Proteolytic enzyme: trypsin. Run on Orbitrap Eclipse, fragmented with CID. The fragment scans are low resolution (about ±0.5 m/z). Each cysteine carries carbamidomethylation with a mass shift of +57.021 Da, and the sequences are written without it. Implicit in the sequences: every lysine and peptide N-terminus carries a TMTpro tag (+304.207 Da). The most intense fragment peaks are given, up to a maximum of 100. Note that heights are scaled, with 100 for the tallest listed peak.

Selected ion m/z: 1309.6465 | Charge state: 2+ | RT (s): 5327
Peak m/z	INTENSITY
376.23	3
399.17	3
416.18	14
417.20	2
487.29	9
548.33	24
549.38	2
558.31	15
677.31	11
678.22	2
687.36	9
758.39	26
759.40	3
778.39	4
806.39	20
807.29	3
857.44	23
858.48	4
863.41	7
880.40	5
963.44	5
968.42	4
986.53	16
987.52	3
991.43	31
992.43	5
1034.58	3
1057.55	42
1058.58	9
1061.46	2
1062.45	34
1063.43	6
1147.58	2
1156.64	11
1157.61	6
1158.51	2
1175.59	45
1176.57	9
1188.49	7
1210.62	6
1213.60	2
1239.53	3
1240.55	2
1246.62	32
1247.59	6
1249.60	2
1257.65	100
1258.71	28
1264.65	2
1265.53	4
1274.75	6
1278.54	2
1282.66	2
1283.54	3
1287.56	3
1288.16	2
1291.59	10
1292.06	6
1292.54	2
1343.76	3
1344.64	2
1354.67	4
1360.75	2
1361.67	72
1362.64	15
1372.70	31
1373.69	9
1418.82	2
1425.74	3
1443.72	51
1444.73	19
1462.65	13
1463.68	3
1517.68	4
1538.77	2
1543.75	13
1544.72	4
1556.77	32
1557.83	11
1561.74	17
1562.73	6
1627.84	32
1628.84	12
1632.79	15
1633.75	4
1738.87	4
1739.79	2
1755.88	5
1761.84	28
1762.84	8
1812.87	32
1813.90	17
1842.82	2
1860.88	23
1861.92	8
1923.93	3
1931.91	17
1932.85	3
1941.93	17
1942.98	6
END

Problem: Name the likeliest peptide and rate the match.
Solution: AGDEEGQALADTVAEVAEAAPGSR
P(correct): 99%

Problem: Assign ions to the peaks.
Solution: 416.18 = y4, 487.29 = y5, 558.31 = y6, 687.36 = y7, 758.39 = y8, 857.44 = y9, 986.53 = y10, 1057.55 = y11, 1156.64 = y12, 1257.65 = y13, 1372.70 = y14, 1443.72 = y15, 1556.77 = y16, 1627.84 = y17, 1755.88 = y18, 1812.87 = y19, 1941.93 = y20, 376.23 = b1, 548.33 = b3, 677.31 = b4, 806.39 = b5, 863.41 = b6, 991.43 = b7, 1062.45 = b8, 1175.59 = b9, 1246.62 = b10, 1361.67 = b11, 1462.65 = b12, 1561.74 = b13, 1632.79 = b14, 1761.84 = b15, 1860.88 = b16, 1931.91 = b17, 399.17 = y4-NH3, 968.42 = y10-H2O, 1354.67 = y14-H2O, 1425.74 = y15-H2O, 1538.77 = y16-H2O, 1738.87 = y18-NH3, 1923.93 = y20-H2O, 1343.76 = b11-H2O, 1344.64 = b11-NH3, 1543.75 = b13-H2O, 1842.82 = b16-H2O, 778.39 = a5, 963.44 = a7, 1034.58 = a8, 1147.58 = a9, 417.20 = y4 13C, 549.38 = b3 13C, 678.22 = b4 13C, 759.40 = y8 13C, 807.29 = b5 13C, 858.48 = y9 13C, 987.52 = y10 13C, 992.43 = b7 13C, 1058.58 = y11 13C, 1063.43 = b8 13C, 1176.57 = b9 13C, 1247.59 = b10 13C, 1258.71 = y13 13C, 1362.64 = b11 13C, 1373.69 = y14 13C, 1463.68 = b12 13C, 1557.83 = y16 13C, 1562.73 = b13 13C, 1628.84 = y17 13C, 1633.75 = b14 13C, 1739.79 = y18-NH3 13C, 1762.84 = b15 13C, 1813.90 = y19 13C, 1861.92 = b16 13C, 1932.85 = b17 13C, 1942.98 = y20 13C

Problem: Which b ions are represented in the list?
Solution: b1, b3, b4, b5, b6, b7, b8, b9, b10, b11, b12, b13, b14, b15, b16 and b17.

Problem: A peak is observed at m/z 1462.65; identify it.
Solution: m/z 1462.65 is b12: the first 12 residues (AGDEEGQALADT), charge 1+.

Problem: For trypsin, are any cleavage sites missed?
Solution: None.